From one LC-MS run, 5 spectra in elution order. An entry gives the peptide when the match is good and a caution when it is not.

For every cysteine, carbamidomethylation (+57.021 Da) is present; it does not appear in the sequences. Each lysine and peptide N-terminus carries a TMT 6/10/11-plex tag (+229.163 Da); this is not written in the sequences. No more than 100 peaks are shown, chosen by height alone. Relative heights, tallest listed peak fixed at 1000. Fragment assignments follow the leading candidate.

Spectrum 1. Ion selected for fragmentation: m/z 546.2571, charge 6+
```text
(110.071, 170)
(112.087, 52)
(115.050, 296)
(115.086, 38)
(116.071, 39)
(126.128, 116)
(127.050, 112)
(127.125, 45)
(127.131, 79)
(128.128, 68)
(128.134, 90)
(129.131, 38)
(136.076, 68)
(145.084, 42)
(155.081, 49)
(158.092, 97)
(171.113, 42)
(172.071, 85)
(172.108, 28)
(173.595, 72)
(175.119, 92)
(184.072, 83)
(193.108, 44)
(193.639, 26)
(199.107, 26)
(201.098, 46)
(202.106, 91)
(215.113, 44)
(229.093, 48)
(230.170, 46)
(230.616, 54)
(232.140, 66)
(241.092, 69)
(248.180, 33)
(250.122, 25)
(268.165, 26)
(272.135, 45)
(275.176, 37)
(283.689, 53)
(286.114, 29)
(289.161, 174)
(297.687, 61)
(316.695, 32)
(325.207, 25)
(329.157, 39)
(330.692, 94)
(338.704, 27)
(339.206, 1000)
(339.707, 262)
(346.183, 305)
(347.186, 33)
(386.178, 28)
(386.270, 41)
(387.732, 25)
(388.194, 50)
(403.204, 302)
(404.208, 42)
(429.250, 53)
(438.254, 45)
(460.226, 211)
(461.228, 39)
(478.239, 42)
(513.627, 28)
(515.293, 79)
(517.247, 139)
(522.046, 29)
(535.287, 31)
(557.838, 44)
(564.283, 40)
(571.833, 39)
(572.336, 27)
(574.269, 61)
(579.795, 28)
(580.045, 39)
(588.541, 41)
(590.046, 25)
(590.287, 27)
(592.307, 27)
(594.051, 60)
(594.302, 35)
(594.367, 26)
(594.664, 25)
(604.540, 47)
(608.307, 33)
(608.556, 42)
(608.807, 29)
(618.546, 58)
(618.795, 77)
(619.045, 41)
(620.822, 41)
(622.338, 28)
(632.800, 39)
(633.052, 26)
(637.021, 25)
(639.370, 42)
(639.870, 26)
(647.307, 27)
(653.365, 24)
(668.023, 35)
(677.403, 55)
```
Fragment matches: 339.206 (b4-H3PO4^2), 346.183 (y4), 403.204 (y5), 115.050 (int GG), 339.707 (b4-H3PO4^2 M+1), 460.226 (y6), 289.161 (y3), 110.071 (immonium H), 517.247 (y7), 126.128 (reporter ion), 158.092 (y1-NH3), 175.119 (y1), 202.106 (y5^2), 128.134 (reporter ion), 172.071 (int GGG), 515.293 (b8-H3PO4^2), 127.131 (reporter ion), 173.595 (y4^2), 128.128 (reporter ion), 136.076 (immonium Y), 232.140 (y2), 574.269 (y8), 297.687 (b3^2), 677.403 (b4-H3PO4), 230.616 (y6^2), 112.087 (immonium R-NH3), 388.194 (b4^2), 155.081 (int PG), 229.093 (int GGGG), 230.170 (whole tag), 272.135 (y3-NH3), 438.254 (b6-H3PO4^2), 127.125 (reporter ion), 215.113 (y2-NH3), 171.113 (int GI), 145.084 (y3^2), 478.239 (b6-H2O^2), 404.208 (y5 M+1), 620.822 (b9^2), 386.270 (b1), 564.283 (b8^2), 329.157 (y4-NH3), 571.833 (b9-H3PO4^2), 461.228 (y6 M+1), 129.131 (reporter ion), 347.186 (y4 M+1), 386.178 (y5-NH3), 572.336 (b9-H3PO4^2 M+1), 594.367 (b3), 193.639 (b1^2), 199.107 (int PT), 268.165 (int PGI), 387.732 (b5-H3PO4^2), 653.365 (b10-H3PO4^2)
Candidate: RAHT(+79.97)PTPGIYM(+15.99)GRPTHSGGGGGGGGGGGGGGGGR
Match confidence: very high
Share of listed intensity explained: 73% | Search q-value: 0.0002 | Order not fixed by the main ion series: A2-H3, P5-G8, Y10-G26

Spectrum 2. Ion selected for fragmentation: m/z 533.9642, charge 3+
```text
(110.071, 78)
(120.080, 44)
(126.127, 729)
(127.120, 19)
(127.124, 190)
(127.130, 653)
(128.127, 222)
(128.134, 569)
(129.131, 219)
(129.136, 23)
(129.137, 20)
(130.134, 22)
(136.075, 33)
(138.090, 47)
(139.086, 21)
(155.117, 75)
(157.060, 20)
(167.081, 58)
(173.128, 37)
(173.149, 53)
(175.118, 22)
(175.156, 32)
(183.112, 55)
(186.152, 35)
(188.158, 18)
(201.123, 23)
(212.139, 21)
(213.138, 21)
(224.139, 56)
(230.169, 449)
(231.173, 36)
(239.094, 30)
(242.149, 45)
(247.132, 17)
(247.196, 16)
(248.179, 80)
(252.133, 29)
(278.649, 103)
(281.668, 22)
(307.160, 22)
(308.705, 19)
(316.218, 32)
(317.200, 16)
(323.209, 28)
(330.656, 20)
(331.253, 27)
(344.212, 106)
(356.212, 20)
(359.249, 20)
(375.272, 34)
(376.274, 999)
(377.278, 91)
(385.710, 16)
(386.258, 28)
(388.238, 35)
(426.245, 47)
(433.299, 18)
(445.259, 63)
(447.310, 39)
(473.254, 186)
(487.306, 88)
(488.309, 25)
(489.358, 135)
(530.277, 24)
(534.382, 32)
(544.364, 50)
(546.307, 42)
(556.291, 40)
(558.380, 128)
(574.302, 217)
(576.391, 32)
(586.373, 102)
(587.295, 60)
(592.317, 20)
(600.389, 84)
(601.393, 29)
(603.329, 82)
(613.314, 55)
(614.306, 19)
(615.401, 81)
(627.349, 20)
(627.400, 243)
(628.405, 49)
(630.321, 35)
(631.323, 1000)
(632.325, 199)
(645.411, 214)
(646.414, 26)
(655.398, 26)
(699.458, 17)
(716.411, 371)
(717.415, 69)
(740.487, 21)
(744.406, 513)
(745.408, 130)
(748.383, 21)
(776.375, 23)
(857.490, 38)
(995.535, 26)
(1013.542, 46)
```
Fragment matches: 631.323 (b4), 376.274 (y1), 126.127 (reporter ion), 127.130 (reporter ion), 128.134 (reporter ion), 744.406 (b5), 230.169 (whole tag), 716.411 (a5), 128.127 (reporter ion), 129.131 (reporter ion), 574.302 (b3), 645.411 (y4-H3PO4), 632.325 (b4 M+1), 127.124 (reporter ion), 473.254 (b2), 489.358 (y2), 745.408 (b5 M+1), 558.380 (y3-H3PO4), 344.212 (b1), 377.278 (y1 M+1), 603.329 (a4), 717.415 (a5 M+1), 445.259 (a2), 613.314 (b4-H2O), 183.112 (int LS-H2O), 1013.542 (b8-H3PO4), 546.307 (a3), 556.291 (b3-H2O), 857.490 (b6), 173.128 (int LS-CO), 231.173 (whole tag M+1), 316.218 (a1), 323.209 (y4-H3PO4^2), 646.414 (y4-H3PO4 M+1), 129.136 (reporter ion), 201.123 (int LS), 130.134 (reporter ion), 359.249 (y1-NH3), 129.137 (reporter ion), 127.120 (reporter ion)
Candidate: NETGLLSS(+79.97)IK
Match confidence: moderate
Runners-up: NETGLLS(+79.97)SIK (very low)

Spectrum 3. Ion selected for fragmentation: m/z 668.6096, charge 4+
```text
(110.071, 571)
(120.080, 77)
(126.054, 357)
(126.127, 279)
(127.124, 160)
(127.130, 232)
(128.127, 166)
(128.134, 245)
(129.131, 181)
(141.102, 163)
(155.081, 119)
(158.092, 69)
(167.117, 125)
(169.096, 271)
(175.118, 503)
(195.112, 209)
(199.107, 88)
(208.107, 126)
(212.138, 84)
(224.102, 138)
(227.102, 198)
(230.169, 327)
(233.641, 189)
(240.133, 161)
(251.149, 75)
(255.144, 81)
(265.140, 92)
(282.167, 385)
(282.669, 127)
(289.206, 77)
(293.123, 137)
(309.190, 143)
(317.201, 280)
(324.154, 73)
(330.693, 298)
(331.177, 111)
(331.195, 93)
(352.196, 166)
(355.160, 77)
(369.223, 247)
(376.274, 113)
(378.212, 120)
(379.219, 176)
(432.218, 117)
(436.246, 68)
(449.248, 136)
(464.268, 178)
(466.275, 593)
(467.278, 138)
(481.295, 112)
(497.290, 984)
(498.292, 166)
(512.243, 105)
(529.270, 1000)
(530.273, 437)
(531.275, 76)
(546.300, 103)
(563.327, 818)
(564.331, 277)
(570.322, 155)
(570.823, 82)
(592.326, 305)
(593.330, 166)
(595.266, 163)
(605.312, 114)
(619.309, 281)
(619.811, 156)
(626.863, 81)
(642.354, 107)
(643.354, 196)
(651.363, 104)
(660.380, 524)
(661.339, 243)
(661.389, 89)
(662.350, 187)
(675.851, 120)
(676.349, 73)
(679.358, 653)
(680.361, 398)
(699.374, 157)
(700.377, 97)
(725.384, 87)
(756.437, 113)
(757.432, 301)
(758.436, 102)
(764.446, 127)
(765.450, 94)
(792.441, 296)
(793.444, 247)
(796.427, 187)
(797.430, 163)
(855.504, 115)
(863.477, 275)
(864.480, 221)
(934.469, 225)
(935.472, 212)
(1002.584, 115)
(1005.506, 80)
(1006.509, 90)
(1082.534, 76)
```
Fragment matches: 497.290 (b3-H3PO4), 563.327 (y5), 466.275 (y4), 110.071 (immonium H), 660.380 (y6), 175.118 (y1), 282.167 (y5^2), 230.169 (whole tag), 757.432 (y7), 330.693 (y6^2), 619.309 (b9^2), 317.201 (b1), 126.127 (reporter ion), 564.331 (y5 M+1), 169.096 (int PA), 369.223 (y3), 128.134 (reporter ion), 127.130 (reporter ion), 195.112 (int PP), 227.102 (int PE), 643.354 (y6-NH3), 233.641 (y4^2), 129.131 (reporter ion), 379.219 (y7^2), 128.127 (reporter ion), 352.196 (y3-NH3), 498.292 (b3-H3PO4 M+1), 595.266 (b3), 141.102 (int PA-CO), 240.133 (int PAA), 127.124 (reporter ion), 619.811 (b9^2 M+1), 570.322 (b9-H3PO4^2), 467.278 (y4 M+1), 449.248 (y4-NH3), 282.669 (y5^2 M+1), 167.117 (int PP-CO), 675.851 (b10^2), 1002.584 (b8-H3PO4), 546.300 (y5-NH3), 758.436 (y7 M+1), 331.195 (y6^2 M+1), 661.389 (y6 M+1), 199.107 (int PT), 725.384 (b11^2), 570.823 (b9-H3PO4^2 M+1), 255.144 (y2-NH3), 626.863 (b10-H3PO4^2), 289.206 (a1), 1082.534 (b8-H2O), 251.149 (int LH), 676.349 (b10^2 M+1), 324.154 (int PEP), 158.092 (y1-NH3)
Candidate: SPT(+79.97)PPPTLHLVPEPAAPPPPPPR
Match confidence: very high
Share of listed intensity explained: 58% | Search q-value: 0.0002 | Order not fixed by the main ion series: P2-T3, P4-H9, P12-A16

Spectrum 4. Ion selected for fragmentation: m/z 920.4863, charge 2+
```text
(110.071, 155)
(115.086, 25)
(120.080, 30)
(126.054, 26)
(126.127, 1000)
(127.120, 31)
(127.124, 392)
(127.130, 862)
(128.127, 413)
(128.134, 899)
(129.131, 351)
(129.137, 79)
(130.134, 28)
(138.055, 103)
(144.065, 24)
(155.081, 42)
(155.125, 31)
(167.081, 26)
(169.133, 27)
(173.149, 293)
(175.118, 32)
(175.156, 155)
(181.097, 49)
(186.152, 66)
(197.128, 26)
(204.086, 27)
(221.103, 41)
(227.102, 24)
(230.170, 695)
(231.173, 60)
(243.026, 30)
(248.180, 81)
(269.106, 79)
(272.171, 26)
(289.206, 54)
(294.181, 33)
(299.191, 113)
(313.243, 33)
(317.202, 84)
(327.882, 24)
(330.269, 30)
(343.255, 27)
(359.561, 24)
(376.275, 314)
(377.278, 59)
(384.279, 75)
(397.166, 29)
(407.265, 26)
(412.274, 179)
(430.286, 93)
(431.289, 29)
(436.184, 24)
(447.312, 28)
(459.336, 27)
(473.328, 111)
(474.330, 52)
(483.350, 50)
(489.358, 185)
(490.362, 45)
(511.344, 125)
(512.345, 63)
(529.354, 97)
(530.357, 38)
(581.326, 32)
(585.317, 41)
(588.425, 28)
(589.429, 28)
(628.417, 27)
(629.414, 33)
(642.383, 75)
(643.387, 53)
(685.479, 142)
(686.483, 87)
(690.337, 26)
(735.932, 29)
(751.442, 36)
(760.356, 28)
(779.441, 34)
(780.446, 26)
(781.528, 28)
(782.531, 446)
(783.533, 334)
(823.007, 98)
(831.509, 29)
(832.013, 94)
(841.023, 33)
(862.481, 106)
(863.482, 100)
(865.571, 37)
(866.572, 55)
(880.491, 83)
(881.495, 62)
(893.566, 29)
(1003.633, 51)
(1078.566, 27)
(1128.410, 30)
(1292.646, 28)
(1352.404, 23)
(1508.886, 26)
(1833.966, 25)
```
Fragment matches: 126.127 (reporter ion), 128.134 (reporter ion), 127.130 (reporter ion), 230.170 (whole tag), 782.531 (y5), 128.127 (reporter ion), 127.124 (reporter ion), 129.131 (reporter ion), 783.533 (y5 M+1), 376.275 (y1), 489.358 (y2), 412.274 (b2-H3PO4), 110.071 (immonium H), 685.479 (y4), 511.344 (b3-H3PO4), 686.483 (y4 M+1), 129.137 (reporter ion), 642.383 (b4-H3PO4), 512.345 (b3-H3PO4 M+1), 231.173 (whole tag M+1), 377.278 (y1 M+1), 643.387 (b4-H3PO4 M+1), 490.362 (y2 M+1), 865.571 (y6-H3PO4), 779.441 (b5-H3PO4), 294.181 (int PPV), 581.326 (a3), 127.120 (reporter ion), 397.166 (b1), 588.425 (y3), 130.134 (reporter ion), 407.265 (int PPVL), 780.446 (b5-H3PO4 M+1)
Candidate: S(+79.97)LVMHT(+79.97)PPVLK
Match confidence: very high
Share of listed intensity explained: 68% | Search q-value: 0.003 | Order not fixed by the main ion series: L2-T6

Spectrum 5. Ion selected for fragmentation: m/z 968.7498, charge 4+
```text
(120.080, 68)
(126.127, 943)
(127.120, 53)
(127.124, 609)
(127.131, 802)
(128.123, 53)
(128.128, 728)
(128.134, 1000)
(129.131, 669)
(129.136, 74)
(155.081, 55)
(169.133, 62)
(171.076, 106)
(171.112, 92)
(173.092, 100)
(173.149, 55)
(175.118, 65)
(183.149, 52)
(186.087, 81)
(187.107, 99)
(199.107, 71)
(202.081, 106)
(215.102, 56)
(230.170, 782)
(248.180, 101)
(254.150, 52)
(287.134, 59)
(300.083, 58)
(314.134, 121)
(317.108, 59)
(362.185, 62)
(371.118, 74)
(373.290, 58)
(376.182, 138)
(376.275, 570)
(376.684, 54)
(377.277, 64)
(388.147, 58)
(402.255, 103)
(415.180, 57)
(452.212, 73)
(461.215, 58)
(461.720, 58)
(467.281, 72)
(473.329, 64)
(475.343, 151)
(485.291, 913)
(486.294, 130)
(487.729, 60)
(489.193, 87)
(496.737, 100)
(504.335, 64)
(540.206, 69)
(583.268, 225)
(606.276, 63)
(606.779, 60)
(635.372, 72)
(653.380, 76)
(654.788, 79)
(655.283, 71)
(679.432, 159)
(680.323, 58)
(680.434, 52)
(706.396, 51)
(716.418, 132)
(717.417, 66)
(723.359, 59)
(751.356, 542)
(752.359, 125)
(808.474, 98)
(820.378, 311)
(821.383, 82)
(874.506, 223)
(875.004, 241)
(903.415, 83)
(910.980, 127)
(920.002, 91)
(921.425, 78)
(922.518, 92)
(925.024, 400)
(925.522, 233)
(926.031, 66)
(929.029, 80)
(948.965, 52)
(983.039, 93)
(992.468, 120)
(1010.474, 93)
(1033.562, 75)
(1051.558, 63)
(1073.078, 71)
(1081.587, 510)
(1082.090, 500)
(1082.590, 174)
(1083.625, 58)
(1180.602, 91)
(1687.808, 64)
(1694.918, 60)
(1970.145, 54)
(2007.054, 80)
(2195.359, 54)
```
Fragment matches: 128.134 (reporter ion), 126.127 (reporter ion), 485.291 (b3-H3PO4), 127.131 (reporter ion), 230.170 (whole tag), 128.128 (reporter ion), 129.131 (reporter ion), 127.124 (reporter ion), 376.275 (y1), 751.356 (b5), 1081.587 (y15^2), 1082.090 (y15^2 M+1), 925.024 (y12^2), 820.378 (b6-H2O), 875.004 (y11^2 M+1), 925.522 (y12^2 M+1), 583.268 (b3), 874.506 (y11^2), 1082.590 (y15^2 M+2), 679.432 (y4), 475.343 (y2), 486.294 (b3-H3PO4 M+1), 752.359 (b5 M+1), 314.134 (int PTD), 992.468 (b8-H2O), 202.081 (int NS), 402.255 (b2), 173.092 (int TA), 187.107 (int DV-CO), 808.474 (y5), 1010.474 (b8), 922.518 (y6), 171.112 (int VA), 1180.602 (y8), 821.383 (b6-H2O M+1), 186.087 (int AN), 921.425 (b7-H2O), 653.380 (b5-H3PO4), 129.136 (reporter ion), 1073.078 (y15-NH3^2), 199.107 (int PT), 120.080 (immonium F), 926.031 (y12^2 M+2), 377.277 (y1 M+1), 1051.558 (y7), 317.108 (int NSD), 287.134 (int TAN), 723.359 (a5), 388.147 (int ANSD), 680.323 (b4), 415.180 (int PTDT), 215.102 (int DV), 155.081 (int TA-H2O), 128.123 (reporter ion), 127.120 (reporter ion), 680.434 (y4 M+1)
Candidate: ATT(+79.97)PASTANSDVATIPTDTPLKEENEGFVK
Match confidence: high
Share of listed intensity explained: 81% | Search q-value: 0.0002 | Order not fixed by the main ion series: A1-T2, S6-A8, N9-I15, P16-D18, P20-K22, G27-F28

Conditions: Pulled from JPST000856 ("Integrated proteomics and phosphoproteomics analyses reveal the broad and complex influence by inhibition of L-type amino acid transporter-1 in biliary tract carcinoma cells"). The biological material was derived from Homo sapiens. The sample: strain: HuCCT1; material: biliary tract cancer cells; extract: IMAC phosphopeptide enrichment. Digestion protease: trypsin. Instrument for these spectra: Q Exactive.